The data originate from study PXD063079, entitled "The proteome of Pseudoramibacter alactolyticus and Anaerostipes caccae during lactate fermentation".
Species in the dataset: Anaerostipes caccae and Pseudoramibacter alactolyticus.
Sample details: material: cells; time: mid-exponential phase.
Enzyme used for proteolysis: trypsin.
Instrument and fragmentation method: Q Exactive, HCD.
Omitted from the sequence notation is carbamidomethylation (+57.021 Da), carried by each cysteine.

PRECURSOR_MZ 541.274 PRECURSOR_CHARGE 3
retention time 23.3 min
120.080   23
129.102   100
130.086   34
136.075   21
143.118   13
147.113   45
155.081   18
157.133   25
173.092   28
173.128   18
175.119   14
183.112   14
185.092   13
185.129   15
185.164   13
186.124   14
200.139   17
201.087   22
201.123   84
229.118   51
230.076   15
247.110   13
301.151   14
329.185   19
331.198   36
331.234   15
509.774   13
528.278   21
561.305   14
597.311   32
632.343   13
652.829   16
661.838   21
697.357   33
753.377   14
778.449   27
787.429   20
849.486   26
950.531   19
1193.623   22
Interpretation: VEAEN[+0.9840]GATAGKFDLAK
Confidence: high, 95%
Mods: deamidation on N5 | Formula: C70H112N18O26 | Calculated monoisotopic mass: 1620.7995 Da | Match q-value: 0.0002 | Taxon: Anaerostipes caccae
Labelled peaks: {"y1": 147.113, "y3": 331.234, "y7": 778.449, "y8": 849.486, "y9": 950.531, "y12": 1193.623, "y12 2+": 597.311, "y13 2+": 661.838, "y14 2+": 697.357, "b2": 229.118, "y1-H2O": 129.102, "y1-NH3": 130.086, "y2-H2O": 200.139, "y13-H2O 2+": 652.829, "a2": 201.123, "int AT-H2O": 155.081, "int LA-CO": 157.133, "int AT": 173.092, "int LA": 185.129, "int GK": 186.124, "int EA": 201.087, "int GATA": 301.151, "immonium F": 120.080}